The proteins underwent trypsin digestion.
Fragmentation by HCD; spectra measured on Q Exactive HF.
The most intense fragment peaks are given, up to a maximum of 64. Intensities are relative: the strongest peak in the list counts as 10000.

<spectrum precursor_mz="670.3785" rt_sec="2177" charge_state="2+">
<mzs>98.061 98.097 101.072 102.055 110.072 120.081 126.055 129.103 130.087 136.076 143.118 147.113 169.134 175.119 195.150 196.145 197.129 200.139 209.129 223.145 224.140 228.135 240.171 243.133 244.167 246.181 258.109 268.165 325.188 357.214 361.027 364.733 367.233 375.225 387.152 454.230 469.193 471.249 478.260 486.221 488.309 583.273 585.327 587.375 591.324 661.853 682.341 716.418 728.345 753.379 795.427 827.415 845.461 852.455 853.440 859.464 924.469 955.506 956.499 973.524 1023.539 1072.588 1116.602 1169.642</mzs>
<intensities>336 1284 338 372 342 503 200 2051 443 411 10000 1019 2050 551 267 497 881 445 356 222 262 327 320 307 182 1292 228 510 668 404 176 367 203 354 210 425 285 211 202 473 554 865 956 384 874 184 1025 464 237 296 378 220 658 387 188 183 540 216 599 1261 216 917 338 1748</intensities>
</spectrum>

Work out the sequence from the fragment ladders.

For the precursor at m/z 670.3785 in charge state 2+, the neutral mass is 1338.742 Da.

y series read C-terminus first; origin at water plus a proton (19.018):
y1 147.113: +128.095 = K
y2 246.181: +99.068 = V
y3 375.225: +129.044 = E
y4 488.309: +113.084 = L/I
y5 587.375: +99.066 = V
y6 716.418: +129.043 = E
y7 845.461: +129.043 = E
y8 973.524: +128.063 = Q
y9 1072.588: +99.064 = V
y10 1169.642: +97.054 = P
The last y ion falls 170.11 short of MH+, which corresponds to L/I with the terminal +57.02

b series, reading in from the N-terminus, initial value a proton (1.007):
b? 268.165: +267.158 = a gap of unknown composition
b? 367.233: +99.068 = V
b? 753.379: +386.146 = a gap of unknown composition
b? 852.455: +99.076 = V

Assigned peptide [Carbamidomethyl]-IPVQEEVIEVK, theoretical mass 1338.739 Da. Caveat: nothing in these steps tells L from I.

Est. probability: 0.85
Peak labels:
- a1, 143.118
- y1-18, 129.103
- int. PV-28, 169.134
- y10, 1169.642
- y2, 246.181
- y8, 973.524
- int. PVQEEV, 682.341
- y1, 147.113
- y10^2+, 585.327
- y9, 1072.588
- int. PV, 197.129
- int. PVQEE, 583.273
- int. PVQ, 325.188
- y7, 845.461
- y8-17, 956.499
- y4, 488.309
- b2, 268.165
- int. VQEE, 486.221
- y6, 716.418
- int. VQ-28, 200.139
- y1-17, 130.087
- int. PVQE, 454.230
- y3-18, 357.214
- b7, 852.455
- y5, 587.375
- imm. E, 102.055
- y3, 375.225
- imm. Q, 101.072
- int. VQ, 228.135
- a2, 240.171
- int. IE, 243.133
- b6, 753.379
- int. QE, 258.109
- y8-18, 955.506
- int. EEVI, 471.249
- int. QEE, 387.152
- b3, 367.233